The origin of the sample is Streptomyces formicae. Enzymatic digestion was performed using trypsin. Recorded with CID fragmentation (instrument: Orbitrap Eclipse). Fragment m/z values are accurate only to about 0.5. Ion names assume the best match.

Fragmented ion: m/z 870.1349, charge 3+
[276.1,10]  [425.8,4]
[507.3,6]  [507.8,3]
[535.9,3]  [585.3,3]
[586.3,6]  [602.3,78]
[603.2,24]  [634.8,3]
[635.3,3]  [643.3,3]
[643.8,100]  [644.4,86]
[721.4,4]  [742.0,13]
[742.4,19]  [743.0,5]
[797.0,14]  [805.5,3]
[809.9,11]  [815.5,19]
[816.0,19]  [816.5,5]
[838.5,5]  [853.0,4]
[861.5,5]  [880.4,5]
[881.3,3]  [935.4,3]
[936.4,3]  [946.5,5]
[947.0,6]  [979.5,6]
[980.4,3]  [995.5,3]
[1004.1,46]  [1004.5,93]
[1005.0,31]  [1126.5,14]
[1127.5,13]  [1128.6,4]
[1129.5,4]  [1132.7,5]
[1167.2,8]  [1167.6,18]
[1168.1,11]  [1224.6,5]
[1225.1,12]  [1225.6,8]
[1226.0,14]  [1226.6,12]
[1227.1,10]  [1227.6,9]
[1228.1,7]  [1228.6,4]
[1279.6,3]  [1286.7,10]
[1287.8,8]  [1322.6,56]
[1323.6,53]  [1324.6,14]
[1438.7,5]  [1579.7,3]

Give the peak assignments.
276.1 is y2, 425.8 is b2++, 507.3 is b3++, 535.9 is b4++, 585.3 is y5-NH3, 602.3 is y5, 603.2 is y5 iso1, 643.8 is b6++, 742.4 is b8++, 816.0 is b9++, 947.0 is b11++, 979.5 is y8, 980.4 is y8 iso1, 1004.5 is b12++, 1126.5 is y9, 1167.2 is b15++, 1225.6 is y10, 1286.7 is b6, 1287.8 is b6 iso1, 1322.6 is y11, 1323.6 is y11 iso1

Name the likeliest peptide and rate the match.
[TMTpro]-K[TMTpro]LYGTDPVFVYDPNDTR
Estimated probability: 99%

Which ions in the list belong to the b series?
b2, b3, b4, b6, b8, b9, b11, b12 and b15.